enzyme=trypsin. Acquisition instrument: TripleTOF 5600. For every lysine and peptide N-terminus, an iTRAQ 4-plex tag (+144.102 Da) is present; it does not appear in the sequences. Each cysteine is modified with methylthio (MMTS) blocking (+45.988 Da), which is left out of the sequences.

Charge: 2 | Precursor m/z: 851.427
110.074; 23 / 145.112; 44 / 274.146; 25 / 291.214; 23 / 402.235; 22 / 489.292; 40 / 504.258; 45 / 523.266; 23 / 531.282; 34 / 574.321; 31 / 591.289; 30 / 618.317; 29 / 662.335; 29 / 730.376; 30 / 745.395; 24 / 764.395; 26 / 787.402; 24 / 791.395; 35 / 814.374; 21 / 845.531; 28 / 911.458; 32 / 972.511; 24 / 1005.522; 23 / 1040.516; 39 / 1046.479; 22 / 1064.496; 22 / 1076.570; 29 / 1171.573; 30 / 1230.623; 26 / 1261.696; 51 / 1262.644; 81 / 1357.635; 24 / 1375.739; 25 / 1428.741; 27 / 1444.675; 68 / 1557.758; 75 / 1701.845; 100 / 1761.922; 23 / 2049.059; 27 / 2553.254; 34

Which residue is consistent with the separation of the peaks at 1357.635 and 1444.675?
The separation is 87.040, consistent with serine (S) at residue mass 87.032.

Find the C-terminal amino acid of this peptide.
The residue is arginine (R).

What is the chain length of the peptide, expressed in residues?
Peptide length = 15 residues.

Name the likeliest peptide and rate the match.
LSGEMEFAGIFSGGR
Conf.: firm

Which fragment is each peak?
cleaved tag (145.112), y5 (523.266), b4 (531.282), b5 (662.335), y8 (764.395), y9 (911.458), y10 (1040.516), y11 (1171.573), y13 (1357.635), y14 (1444.675), precursor (1701.845)

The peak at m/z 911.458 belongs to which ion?
At m/z 911.458 the ion is y9, which denotes the last 9 residues (FAGIFSGGR), charge 1+.